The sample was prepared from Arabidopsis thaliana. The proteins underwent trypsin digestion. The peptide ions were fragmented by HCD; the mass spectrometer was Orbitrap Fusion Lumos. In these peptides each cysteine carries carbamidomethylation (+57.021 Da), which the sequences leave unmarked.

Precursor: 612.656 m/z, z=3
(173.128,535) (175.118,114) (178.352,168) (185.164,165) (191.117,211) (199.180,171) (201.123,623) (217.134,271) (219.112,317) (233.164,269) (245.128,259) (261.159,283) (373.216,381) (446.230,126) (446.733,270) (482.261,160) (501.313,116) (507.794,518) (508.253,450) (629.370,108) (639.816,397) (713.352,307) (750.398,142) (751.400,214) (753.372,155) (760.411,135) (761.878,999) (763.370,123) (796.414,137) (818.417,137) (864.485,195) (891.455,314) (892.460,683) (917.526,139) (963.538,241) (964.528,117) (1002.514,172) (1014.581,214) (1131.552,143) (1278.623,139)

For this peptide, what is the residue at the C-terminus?
That is arginine (R).

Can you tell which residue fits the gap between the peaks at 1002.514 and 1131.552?
A gap of 129.038 fits glutamate (E), residue mass 129.043.

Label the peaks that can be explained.
a2 (173.128), y1 (175.118), b2 (201.123), internal PF-28 (217.134), internal PF (245.128), y3 (373.216), y4 (501.313), y12^3 (508.253), y5 (629.370), y10^2 (639.816), y11^2 (713.352), y6 (760.411), y12^2 (761.878), y13^2 (818.417), y8 (1002.514), y9 (1131.552), y10 (1278.623)

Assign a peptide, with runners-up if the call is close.
  SIIPFFENQMQKPTR, 99%